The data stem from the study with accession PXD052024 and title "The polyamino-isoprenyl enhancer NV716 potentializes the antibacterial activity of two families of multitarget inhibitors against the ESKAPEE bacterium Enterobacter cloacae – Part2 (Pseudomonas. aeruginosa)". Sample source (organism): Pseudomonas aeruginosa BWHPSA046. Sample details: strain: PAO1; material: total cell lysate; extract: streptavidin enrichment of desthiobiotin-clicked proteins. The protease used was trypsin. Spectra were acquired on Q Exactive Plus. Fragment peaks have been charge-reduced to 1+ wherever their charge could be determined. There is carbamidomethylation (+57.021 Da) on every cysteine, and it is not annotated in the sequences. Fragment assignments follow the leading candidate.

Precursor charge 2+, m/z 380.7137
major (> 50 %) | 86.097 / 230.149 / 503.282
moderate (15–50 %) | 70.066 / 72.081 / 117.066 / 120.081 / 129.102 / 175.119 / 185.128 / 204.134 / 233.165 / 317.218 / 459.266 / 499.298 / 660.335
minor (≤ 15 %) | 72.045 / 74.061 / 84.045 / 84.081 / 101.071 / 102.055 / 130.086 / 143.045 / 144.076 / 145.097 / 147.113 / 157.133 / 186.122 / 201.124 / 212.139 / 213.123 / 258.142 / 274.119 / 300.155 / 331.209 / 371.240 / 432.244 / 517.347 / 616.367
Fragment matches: 147.113 [y1 +K]; 317.218 [y3 +GL]; 432.244 [y4 +D]; 503.282 [y5 +A]; 258.142 [b3 +AVS]; 129.102 [y1-H2O]; 130.086 [y1-NH3]; 230.149 [a3]; 72.081 [V immonium]; 84.081 [K-NH3 immonium]; 86.097 [L/I immonium]
Suggested sequence: AVSADGLK
Chance of being right: 90%
Elemental formula: C32H57N9O12; Theoretical neutral mass: 759.4127 Da; Intensity explained: 46%; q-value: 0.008; Measured neutral mass: 759.413 Da